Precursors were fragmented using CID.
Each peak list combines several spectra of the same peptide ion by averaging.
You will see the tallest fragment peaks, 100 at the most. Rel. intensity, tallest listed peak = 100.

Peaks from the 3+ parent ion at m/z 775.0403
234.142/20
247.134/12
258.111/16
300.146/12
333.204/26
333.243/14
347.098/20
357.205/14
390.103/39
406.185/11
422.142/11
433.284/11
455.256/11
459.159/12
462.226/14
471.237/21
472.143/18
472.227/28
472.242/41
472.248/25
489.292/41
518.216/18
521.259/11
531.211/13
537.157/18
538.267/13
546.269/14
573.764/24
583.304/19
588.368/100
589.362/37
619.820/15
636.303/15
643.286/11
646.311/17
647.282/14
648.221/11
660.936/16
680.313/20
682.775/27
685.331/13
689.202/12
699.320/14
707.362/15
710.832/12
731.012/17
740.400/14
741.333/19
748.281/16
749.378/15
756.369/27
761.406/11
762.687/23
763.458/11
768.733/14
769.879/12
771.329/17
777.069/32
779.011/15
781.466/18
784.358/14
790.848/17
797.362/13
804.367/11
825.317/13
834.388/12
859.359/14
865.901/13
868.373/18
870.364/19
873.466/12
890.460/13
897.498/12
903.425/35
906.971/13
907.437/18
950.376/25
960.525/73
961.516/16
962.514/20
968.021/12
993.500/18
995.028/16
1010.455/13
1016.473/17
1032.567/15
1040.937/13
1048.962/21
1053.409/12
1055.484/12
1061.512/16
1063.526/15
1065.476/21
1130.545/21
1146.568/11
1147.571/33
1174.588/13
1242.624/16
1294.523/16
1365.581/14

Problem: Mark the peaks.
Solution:
| m/z | ion |
|---|---|
| 234.142 | y2 |
| 333.204 | y3 |
| 489.292 | y5 |
| 588.368 | y6 |
| 960.525 | y8 |
| 1146.568 | y10 |
| 710.832 | y12^2 |
| 784.358 | y13^2 |
| 1048.962 | y18^2 |
| 471.237 | b4 |
| 685.331 | b6 |
| 756.369 | b7 |
| 903.425 | b8 |
| 472.248 | y8-17^2 |
| 1242.624 | y11-18 |
| 868.373 | y15-18^2 |
| 390.103 | internal-C[Carbamidomethyl]ND |
| 422.142 | internal-FC[Carbamidomethyl]N |
| 459.159 | internal-DEVD |
| 472.227 | internal-WWV |
| 589.362 | y6 13C |
| 961.516 | y8 13C |

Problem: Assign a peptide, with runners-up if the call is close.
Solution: LLDEVDAFC[Carbamidomethyl]NDAWWVGVVSK
Reliability: 99%

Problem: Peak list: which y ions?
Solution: y2, y3, y5, y6, y8, y10, y12, y13 and y18.

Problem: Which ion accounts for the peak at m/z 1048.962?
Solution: Identity of m/z 1048.962: y18^2 - the last 18 residues (DEVDAFCNDAWWVGVVSK), charge 2+.

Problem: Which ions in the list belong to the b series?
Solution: b4, b6, b7 and b8.